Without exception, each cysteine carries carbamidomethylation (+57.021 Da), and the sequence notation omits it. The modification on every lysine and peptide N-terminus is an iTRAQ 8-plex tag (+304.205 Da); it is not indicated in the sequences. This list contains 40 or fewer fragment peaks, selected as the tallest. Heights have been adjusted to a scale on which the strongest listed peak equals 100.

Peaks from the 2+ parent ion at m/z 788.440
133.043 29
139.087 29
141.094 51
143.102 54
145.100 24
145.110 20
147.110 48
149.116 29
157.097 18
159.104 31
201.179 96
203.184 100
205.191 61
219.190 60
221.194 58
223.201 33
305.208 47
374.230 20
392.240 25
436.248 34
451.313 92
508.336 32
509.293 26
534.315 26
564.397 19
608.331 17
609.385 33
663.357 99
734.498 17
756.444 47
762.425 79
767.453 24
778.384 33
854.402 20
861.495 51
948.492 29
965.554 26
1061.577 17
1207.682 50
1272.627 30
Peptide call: SM(ox)STDGLIK (75%); alternatively SHSFFGTGK (5%)
Assigned peaks, assuming the first:
133.043 29 ?
139.087 29 ?
141.094 51 ?
143.102 54 ?
145.100 24 ?
145.110 20 ?
147.110 48 ?
149.116 29 ?
157.097 18 ?
159.104 31 ?
201.179 96 ?
203.184 100 ?
205.191 61 ?
219.190 60 ?
221.194 58 ?
223.201 33 ?
305.208 47 ?
374.230 20 ?
392.240 25 b1
436.248 34 ?
451.313 92 y1
508.336 32 ?
509.293 26 ?
534.315 26 ?
564.397 19 y2
608.331 17 ?
609.385 33 ?
663.357 99 ?
734.498 17 y4
756.444 47 precursor-64^2+
762.425 79 ?
767.453 24 ?
778.384 33 b5-64
854.402 20 ?
861.495 51 ?
948.492 29 b7-64
965.554 26 ?
1061.577 17 b8-64
1207.682 50 ?
1272.627 30 ?
Likely also present: TQEVVCTNCPTGTTGK (3+), giving y2 = 508.336; b2 = 534.315; y3 = 609.385; b3 = 663.357; b4 = 762.425; y5 = 767.453; b5 = 861.495; y7 = 965.554

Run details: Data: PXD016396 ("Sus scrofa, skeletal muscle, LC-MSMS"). Species sampled: Sus scrofa domesticus. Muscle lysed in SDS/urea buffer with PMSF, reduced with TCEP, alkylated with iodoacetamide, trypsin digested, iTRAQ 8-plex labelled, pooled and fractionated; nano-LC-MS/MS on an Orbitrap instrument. Sample details: run type: fraction series; strain: Duroc x Landrace x Large White crossbred; material: longissimus dorsi skeletal muscle; multiplexed diets: control (1.31% lysine), lysine deficiency (0.83% lysine), lysine rescue, pooled reference; fraction: 10. The protein sample was treated with trypsin for digestion. The fragmentation method was HCD, and the measurements were made on Orbitrap Fusion.